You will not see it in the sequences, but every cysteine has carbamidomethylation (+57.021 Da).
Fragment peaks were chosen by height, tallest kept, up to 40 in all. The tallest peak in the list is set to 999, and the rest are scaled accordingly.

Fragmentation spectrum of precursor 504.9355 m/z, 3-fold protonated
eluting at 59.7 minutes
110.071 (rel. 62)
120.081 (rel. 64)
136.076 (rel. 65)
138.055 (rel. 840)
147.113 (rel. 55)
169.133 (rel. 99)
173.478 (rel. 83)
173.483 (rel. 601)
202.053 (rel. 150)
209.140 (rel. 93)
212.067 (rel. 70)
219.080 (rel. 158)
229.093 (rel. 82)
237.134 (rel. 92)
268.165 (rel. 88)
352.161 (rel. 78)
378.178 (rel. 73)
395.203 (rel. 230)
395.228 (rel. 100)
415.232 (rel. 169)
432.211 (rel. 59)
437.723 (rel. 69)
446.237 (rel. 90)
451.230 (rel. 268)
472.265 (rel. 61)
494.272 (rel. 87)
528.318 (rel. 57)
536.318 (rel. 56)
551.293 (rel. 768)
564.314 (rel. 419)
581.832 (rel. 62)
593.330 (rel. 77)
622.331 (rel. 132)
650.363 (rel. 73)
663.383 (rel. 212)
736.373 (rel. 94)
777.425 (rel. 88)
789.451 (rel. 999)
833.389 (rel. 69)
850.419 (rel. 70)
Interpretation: HVDVLVNNAGVYGR (high, 99%)
Modifications: none
Monoisotopic mass: 1511.7845 Da
Precursor mass error: +0.1 ppm
Bonds covered: 10 of 13
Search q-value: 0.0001
Source protein: Uncharacterized protein (CHLRE_12g549852v5, A0A2K3D735)
Taxon: Chlamydomonas reinhardtii
Precursor neutral mass: 1511.785 Da
Order taken from the database: H1-V2, Y12-R14
Peak annotations:
* 110.071 = H immonium
* 136.076 = Y immonium
* 209.140 = a2
* 229.093 = int NN
* 237.134 = b2
* 352.161 = b3
* 378.178 = y3-17
* 395.203 = y3
* 437.723 = b8-17^2+
* 446.237 = b8^2+
* 451.230 = b4
* 494.272 = y4
* 536.318 = a5
* 551.293 = y5
* 564.314 = b5
* 622.331 = y6
* 663.383 = b6
* 736.373 = y7
* 777.425 = b7
* 833.389 = y8-17
* 850.419 = y8

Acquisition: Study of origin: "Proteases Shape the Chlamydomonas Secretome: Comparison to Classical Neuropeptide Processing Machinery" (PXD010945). Biological source: Chlamydomonas reinhardtii. Conditions of this sample: material: soluble secretome of mating gametes; extract: SDS-PAGE gel slice, tryptic digest. Peptides were produced with trypsin as the protease. These are HCD spectra acquired on Orbitrap Fusion.